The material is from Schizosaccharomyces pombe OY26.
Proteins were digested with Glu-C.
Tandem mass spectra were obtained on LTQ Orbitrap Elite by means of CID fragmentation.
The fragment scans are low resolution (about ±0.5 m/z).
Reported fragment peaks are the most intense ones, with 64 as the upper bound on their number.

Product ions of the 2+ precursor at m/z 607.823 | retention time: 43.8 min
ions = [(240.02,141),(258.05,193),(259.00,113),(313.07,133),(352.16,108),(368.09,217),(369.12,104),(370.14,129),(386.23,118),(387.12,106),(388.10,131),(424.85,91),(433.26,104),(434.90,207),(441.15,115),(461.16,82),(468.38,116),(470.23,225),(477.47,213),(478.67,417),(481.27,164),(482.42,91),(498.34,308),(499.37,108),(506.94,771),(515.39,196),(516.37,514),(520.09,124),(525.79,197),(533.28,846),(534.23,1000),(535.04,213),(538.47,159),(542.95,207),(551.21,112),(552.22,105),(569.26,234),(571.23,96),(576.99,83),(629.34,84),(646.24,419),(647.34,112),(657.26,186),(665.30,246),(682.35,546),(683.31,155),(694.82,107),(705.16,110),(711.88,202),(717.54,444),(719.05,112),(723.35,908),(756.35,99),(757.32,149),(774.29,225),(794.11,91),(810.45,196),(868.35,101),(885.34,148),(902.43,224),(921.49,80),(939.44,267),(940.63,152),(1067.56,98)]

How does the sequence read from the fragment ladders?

The precursor sits at m/z 607.823 with charge 2+, so the neutral mass is 1213.631 Da.

y series, C-terminal residue first, counted from water plus a proton (19.018):
y 533.28: +514.26 = unidentified residues
y 646.24: +112.96 = L/I
y 774.29: +128.05 = K/Q
y 902.43: +128.14 = K/Q
Step from the final y ion to the whole peptide (MH+): 312.21 = possibly R + R

b-ion series, N-terminus onward, starting at 1.007 (a proton):
b 313.07: +312.06 = possibly R + R
b 441.15: +128.08 = K/Q
b 569.26: +128.11 = K/Q
b 682.35: +113.09 = L/I
b 810.45: +128.10 = K/Q
b 939.44: +128.99 = E
b 1067.56: +128.12 = K/Q
Interval from the last b ion to the full peptide (MH+ less H2O): 129.07 = E

Result: [312.06](K/Q)(K/Q)L(K/Q)E(K/Q)E, incomplete where a mass is shown. Read L as L or I.

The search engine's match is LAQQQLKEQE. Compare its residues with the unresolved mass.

312.06: LAQ, 312.180 by calculation
Calculated mass 1213.630 Da; observed 1213.631 Da.

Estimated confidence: 0.99
Interpreted peaks:
533.28  y4
646.24  y5 +L
774.29  y6 +Q
902.43  y7 +Q
313.07  b3 +LAQ
441.15  b4 +Q
569.26  b5 +Q
682.35  b6 +L
810.45  b7 +K
939.44  b8 +E
1067.56  b9 +Q
534.23  b9++
258.05  y2-H2O
756.35  y6-H2O
757.32  y6-NH3
665.30  b6-NH3
921.49  b8-H2O
551.21  b5-H2O or y9++
647.34  y5 iso1
683.31  b6 iso1
940.63  b8 iso1